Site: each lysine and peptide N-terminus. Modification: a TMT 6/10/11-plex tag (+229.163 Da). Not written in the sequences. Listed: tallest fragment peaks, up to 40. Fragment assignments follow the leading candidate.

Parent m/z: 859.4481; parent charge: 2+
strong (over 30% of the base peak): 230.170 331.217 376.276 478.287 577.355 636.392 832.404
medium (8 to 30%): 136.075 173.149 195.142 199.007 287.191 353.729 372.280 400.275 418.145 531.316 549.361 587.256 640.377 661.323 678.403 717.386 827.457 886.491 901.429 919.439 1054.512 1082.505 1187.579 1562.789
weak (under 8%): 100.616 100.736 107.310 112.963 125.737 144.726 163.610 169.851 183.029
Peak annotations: 376.276 [y1 +K], 636.392 [y3 +PY], 886.491 [y5 +SY], 1187.579 [y8 +GED], 287.191 [b1 +G], 400.275 [b2 +I], 531.316 [b3 +M], 717.386 [b5 +GE], 832.404 [b6 +D], 919.439 [b7 +S], 1082.505 [b8 +Y], 901.429 [b7-H2O], 372.280 [a2], 1054.512 [a8], 136.075 [Imm-Y], 230.170 [cleaved tag]
Proposed sequence: GIMGEDSYPYK - 0.99
Modified residues: only the fixed ones
Chemical formula: C72[13C]8H122N14[15N]2O23S
Calculated mass: 1716.8799 Da
Mass error: +1.0 ppm
Backbone bonds with an ion: 8 of 10
Order not shown by the fragments: G4-E5, P9-Y10

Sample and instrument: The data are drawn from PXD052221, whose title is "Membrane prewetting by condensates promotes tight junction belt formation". Species of origin: Canis lupus familiaris. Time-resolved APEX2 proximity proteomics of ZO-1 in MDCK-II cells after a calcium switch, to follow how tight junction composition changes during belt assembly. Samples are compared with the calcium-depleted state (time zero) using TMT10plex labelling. The protease here was trypsin. Recorded on Orbitrap Fusion Lumos.